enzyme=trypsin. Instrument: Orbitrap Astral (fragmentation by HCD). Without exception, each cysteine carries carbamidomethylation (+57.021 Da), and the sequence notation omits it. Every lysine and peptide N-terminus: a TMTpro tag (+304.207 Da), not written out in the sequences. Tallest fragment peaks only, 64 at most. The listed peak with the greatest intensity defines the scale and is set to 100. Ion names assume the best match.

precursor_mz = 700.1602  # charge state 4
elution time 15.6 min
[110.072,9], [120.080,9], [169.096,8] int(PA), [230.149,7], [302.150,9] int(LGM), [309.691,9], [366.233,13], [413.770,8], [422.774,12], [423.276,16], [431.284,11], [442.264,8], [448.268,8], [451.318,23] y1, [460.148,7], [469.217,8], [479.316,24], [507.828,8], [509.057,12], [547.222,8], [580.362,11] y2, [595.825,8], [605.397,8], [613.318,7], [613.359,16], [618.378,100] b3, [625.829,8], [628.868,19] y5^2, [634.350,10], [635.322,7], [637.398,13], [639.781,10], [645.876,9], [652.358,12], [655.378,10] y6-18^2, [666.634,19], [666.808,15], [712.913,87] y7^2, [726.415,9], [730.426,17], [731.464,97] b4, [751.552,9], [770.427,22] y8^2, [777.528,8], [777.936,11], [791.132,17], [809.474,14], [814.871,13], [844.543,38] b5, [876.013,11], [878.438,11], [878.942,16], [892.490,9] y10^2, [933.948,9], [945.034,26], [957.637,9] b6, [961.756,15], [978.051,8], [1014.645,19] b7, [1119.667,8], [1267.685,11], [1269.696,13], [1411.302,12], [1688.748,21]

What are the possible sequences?
ELAILLGMLDPAEKDEK
Match probability: 99%

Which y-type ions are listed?
y1, y2, y5, y7, y8 and y10.

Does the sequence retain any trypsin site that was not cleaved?
The chain stayed uncut after K14, which makes 1.

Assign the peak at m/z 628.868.
The ion at m/z 628.868 is y5^2, corresponding to the last 5 residues (EKDEK), charge 2+.